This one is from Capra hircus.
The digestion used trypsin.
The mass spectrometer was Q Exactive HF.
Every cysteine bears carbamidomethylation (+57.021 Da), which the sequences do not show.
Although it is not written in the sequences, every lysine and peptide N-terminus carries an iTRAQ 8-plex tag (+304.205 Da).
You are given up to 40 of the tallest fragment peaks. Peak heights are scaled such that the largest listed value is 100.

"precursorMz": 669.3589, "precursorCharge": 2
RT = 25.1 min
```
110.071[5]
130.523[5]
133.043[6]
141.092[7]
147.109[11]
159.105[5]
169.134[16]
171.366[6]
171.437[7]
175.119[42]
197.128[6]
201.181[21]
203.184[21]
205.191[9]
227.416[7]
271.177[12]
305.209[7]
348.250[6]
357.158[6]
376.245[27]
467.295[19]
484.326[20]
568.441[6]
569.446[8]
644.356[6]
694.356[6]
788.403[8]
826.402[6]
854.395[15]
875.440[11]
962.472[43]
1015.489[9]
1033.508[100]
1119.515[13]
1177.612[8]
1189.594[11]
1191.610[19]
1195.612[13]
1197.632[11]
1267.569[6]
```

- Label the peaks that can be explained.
  175.119 is y1 +R; 484.326 is y4 +PVI; 644.356 is y5 +C; 788.403 is y7 +GS; 875.440 is y8 +S; 962.472 is y9 +S; 376.245 is b1 +A; 694.356 is b5; 854.395 is b6 +C; 271.177 is y2-17; 467.295 is y4-17; 348.250 is a1; 826.402 is a6; 357.158 is int. CPV; 133.043 is imm(C(cam))

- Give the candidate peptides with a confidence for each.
  1) ASSGSCPVIR [confident]

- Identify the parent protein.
  Presequence protease, mitochondrial (A0A8C2RQF8), residues 880 to 889; number of other genes with the same peptide: 6.

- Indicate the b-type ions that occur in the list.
  b1, b5 and b6.

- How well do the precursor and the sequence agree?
  By calculation the m/z is 669.3611, which means an error of -3.2 ppm.

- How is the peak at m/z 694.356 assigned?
  The peak at m/z 694.356 is b5: the first 5 residues (ASSGS), charge 1+.